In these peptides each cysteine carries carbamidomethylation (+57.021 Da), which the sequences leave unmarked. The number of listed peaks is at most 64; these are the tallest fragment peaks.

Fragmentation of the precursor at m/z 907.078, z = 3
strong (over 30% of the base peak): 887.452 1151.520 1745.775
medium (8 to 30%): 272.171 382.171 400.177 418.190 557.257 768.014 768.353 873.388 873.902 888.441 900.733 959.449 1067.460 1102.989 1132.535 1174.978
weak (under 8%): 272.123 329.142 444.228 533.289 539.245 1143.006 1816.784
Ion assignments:
- 533.289: y4
- 887.452: y8
- 444.228: y8(2+)
- 1132.535: y11
- 1745.775: y17
- 873.388: y17(2+)
- 1816.784: y18
- 959.449: y19(2+)
- 1067.460: y21(2+)
- 1102.989: y22(2+)
- 1151.520: y23(2+)
- 418.190: b5
- 1143.006: y23-17(2+)
- 272.123: b3-18
- 329.142: b4-18
- 400.177: b5-18
- 557.257: PASETA internal
Likeliest peptide: TSTGAPASETAPASENDSSAPAADEKKE (90%)
Molecular formula: C109H175N31O50 | Calculated monoisotopic mass: 2718.2104 Da | Explained intensity: 70% | Protein: Uncharacterized protein (100116625, A0A7M7G319) | Position in protein: 220-247 | Organism: Nasonia vitripennis | Residues whose order the peaks leave open: T1-A5, S8-E9, P12-D17, S18-A20, P21-D24, E25-E28

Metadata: The biological material was derived from Nasonia vitripennis. Protease: trypsin. Which instrument? Q Exactive HF.